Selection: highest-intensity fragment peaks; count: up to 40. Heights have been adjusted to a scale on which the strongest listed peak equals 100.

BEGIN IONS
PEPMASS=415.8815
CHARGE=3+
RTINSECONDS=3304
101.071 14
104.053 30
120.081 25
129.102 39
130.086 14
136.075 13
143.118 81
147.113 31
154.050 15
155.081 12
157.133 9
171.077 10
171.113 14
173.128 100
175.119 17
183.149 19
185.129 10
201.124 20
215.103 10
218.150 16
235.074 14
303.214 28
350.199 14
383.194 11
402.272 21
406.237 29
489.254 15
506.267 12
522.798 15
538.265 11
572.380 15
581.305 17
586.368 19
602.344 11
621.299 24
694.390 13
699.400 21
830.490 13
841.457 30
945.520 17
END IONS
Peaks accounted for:
| m/z | ion |
|---|---|
| 175.12 | y1 +R |
| 303.21 | y2 +K |
| 581.31 | y4 +YD |
| 694.39 | y5 +I |
| 841.46 | y6 +F |
| 538.27 | y8++ +SM(+15.99) |
| 171.11 | b2 +GL |
| 506.27 | y8-CH4SO++ |
| 143.12 | a2 |
| 104.05 | immonium M |
| 120.08 | immonium F |
| 136.08 | immonium Y |
Sequence: GLSM(+15.99)FIYDKR - 99%
Molecular formula: C56H88N14O16S
Theoretical neutral mass: 1244.6223 Da
Error: +0.3 ppm
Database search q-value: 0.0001

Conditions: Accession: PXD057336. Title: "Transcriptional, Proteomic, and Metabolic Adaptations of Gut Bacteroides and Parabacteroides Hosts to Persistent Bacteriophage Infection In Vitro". Pellets and lyophilized supernatants were lysed in SDS/TEAB, reduced with DTT, alkylated with IAA and trypsin-digested on S-Trap columns. 1D nanoLC-MS/MS ran on a 75 cm C18 column with a 140 min gradient on an Orbitrap Exploris 480, top-15 DDA. Enzyme: trypsin. Instrument: Orbitrap Exploris 480 (fragmentation by HCD).